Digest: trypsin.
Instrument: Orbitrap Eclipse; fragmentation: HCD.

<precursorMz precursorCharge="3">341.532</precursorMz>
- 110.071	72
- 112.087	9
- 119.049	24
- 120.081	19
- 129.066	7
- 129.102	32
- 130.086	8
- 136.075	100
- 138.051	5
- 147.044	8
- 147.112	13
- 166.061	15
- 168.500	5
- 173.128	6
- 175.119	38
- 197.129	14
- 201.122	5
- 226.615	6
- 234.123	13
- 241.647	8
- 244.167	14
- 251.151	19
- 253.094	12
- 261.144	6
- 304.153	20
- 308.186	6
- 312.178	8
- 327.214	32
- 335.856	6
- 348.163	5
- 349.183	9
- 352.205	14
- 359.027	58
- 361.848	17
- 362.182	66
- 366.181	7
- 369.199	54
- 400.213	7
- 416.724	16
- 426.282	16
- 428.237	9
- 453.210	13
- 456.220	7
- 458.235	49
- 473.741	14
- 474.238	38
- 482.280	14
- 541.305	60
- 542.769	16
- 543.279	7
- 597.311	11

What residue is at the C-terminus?
Arginine, R.

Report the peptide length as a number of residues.
9 residues.

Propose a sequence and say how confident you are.
RVAVDLGHR
Estimated probability: 99%

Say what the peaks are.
[(110.071, "immonium H"), (112.087, "immonium R-NH3"), (120.081, "b2-NH3++"), (175.119, "y1"), (241.647, "y4++"), (312.178, "y2"), (327.214, "b3"), (335.856, "precursor-NH3+++"), (369.199, "y3"), (426.282, "b4"), (482.280, "y4"), (541.305, "b5"), (597.311, "y5")]

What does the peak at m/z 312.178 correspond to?
The annotation at m/z 312.178 is y2, which stands for the last 2 residues (HR), charge 1+.

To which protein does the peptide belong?
Polynucleotide phosphorylase 1 (H671_1g2803, A0A061IPL2), residues 52 to 60 (not unique: other genes encoding it, 2).

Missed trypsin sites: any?
1 missed: after R1.